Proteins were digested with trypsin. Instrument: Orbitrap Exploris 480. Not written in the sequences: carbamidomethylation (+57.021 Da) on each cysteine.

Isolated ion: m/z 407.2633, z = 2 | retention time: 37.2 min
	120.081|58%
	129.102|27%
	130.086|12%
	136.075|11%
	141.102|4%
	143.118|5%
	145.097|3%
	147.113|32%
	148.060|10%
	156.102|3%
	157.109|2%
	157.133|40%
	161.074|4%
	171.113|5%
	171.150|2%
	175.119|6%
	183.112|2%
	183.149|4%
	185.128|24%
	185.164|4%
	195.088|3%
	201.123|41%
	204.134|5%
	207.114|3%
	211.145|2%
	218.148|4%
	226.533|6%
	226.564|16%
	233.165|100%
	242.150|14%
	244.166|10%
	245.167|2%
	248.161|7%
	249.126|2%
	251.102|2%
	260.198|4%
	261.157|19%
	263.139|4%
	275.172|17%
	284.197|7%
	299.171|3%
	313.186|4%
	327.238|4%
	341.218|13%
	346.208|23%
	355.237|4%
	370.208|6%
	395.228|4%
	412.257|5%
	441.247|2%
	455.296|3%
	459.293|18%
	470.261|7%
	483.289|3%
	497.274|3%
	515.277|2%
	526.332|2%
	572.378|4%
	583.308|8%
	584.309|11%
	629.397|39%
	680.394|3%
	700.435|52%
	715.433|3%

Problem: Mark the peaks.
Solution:
  700.44 y8
  201.12 y2-NH3
  157.13 a2
  629.40 y7
  147.11 y1
  129.10 y1-H2O
  185.13 b2
  346.21 y4
  459.29 y5
  275.17 y3
  242.15 b3
  130.09 y1-NH3
  284.20 GII internal
  171.11 GI internal
  143.12 GI-CO internal
  572.38 y6
  313.19 IAGA internal
  327.24 a4
  218.15 y2
  355.24 b4

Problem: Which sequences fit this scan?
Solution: IAGIIAGAK
Chance of being right: 0.99
Alternatives: -

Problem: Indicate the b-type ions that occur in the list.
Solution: b2, b3 and b4.

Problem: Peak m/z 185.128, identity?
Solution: m/z 185.128 is labelled b2, which refers to the first 2 residues (IA), charge 1+.

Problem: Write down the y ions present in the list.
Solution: y1, y2, y3, y4, y5, y6, y7 and y8.